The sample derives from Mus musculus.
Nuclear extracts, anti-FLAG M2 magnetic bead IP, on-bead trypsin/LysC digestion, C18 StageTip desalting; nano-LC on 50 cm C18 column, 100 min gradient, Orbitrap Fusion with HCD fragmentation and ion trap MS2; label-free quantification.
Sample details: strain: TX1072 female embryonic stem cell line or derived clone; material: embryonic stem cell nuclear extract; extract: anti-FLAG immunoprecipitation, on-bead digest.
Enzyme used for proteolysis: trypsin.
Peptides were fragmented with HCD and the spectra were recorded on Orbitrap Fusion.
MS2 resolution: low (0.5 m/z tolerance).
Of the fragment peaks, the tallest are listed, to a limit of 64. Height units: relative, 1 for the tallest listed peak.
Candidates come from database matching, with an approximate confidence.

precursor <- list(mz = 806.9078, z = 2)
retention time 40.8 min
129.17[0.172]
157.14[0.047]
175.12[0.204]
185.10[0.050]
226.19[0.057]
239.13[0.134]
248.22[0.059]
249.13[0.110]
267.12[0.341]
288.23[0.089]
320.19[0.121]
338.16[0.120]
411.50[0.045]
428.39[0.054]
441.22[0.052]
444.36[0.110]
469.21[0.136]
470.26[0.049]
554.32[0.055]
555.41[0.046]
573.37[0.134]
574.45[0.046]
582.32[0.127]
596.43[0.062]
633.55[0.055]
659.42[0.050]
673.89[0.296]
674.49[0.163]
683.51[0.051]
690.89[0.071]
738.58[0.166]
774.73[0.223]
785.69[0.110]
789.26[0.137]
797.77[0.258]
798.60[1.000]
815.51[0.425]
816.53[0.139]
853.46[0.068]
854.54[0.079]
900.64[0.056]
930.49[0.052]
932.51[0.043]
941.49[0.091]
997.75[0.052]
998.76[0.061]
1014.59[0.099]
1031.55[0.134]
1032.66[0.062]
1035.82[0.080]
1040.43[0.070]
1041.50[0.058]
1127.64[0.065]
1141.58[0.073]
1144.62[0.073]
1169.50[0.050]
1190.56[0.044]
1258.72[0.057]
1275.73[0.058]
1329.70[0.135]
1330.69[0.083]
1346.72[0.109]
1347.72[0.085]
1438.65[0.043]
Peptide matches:
1) HEAMITDLEERLR (confidence 99%)
Elemental formula: C67H113N21O23S
Calculated monoisotopic mass: 1611.8039 Da
Backbone bonds with an ion: 11 of 12
Species: Mus musculus
Precursor neutral mass: 1611.801 Da
Peak identities: 157.14 y1-H2O; 175.12 y1; 239.13 a2; 249.13 b2-H2O; 267.12 b2; 288.23 y2; 320.19 b3-H2O; 338.16 b3; 441.22 a4; 444.36 y3; 469.21 b4; 470.26 b4 iso1; 554.32 a5; 573.37 y4; 574.45 y4 iso1; 582.32 b5; 673.89 y11(2+); 683.51 b6; 738.58 y12(2+); 797.77 parent-H2O(2+); 815.51 y6; 816.53 y6 iso1; 930.49 y7; 1014.59 y8-NH3; 1031.55 y8; 1032.66 y8 iso1; 1040.43 b9; 1041.50 b9 iso1; 1127.64 y9-NH3; 1141.58 a10; 1144.62 y9; 1169.50 b10; 1258.72 y10-NH3; 1275.73 y10; 1329.70 y11-NH3; 1330.69 y11-NH3 iso1; 1346.72 y11; 1347.72 y11 iso1; 1438.65 b12